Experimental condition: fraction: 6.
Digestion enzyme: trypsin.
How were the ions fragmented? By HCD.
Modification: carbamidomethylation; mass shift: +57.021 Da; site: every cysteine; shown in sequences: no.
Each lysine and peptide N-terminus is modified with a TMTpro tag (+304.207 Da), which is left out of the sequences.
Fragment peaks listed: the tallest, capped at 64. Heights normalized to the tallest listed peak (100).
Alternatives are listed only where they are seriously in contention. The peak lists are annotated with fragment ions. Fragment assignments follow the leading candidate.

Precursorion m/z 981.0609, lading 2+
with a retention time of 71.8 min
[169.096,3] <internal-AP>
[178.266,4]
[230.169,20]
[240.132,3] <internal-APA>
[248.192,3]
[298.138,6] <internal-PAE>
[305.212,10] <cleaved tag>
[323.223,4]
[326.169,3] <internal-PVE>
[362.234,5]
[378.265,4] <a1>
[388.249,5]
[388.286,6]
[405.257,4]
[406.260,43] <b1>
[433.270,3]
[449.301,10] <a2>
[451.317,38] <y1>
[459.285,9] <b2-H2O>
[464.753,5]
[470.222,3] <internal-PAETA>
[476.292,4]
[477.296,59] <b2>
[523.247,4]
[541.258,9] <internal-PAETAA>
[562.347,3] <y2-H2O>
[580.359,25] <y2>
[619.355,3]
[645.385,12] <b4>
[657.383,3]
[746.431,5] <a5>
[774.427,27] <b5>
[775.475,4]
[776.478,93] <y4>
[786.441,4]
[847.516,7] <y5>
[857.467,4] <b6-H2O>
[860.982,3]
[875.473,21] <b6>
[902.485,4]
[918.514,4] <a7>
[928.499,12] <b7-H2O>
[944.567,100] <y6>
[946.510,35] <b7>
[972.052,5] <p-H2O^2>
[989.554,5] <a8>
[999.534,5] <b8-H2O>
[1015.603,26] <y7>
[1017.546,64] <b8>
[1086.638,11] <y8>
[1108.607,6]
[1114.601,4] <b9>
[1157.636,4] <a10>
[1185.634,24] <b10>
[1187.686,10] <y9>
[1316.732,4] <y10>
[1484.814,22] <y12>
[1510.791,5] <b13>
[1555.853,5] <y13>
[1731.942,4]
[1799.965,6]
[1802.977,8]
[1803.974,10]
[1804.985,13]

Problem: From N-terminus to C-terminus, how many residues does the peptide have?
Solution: A total of 14 residues.

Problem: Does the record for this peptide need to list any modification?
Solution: No, nothing to report.

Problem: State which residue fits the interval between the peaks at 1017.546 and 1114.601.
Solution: Peak-to-peak difference 97.055; matches proline (P), residue mass 97.053.

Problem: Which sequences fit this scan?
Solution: TAPAETAAPAPVEK [0.99]

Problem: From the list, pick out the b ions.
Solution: b1, b2, b4, b5, b6, b7, b8, b9, b10 and b13.

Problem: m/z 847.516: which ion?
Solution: The peak at m/z 847.516 is the ion y5, which here means the last 5 residues (APVEK), charge 1+.

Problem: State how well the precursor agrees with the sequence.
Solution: A theoretical m/z of 981.0636 puts the error at -2.7 ppm.

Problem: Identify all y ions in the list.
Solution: y1, y2, y4, y5, y6, y7, y8, y9, y10, y12 and y13.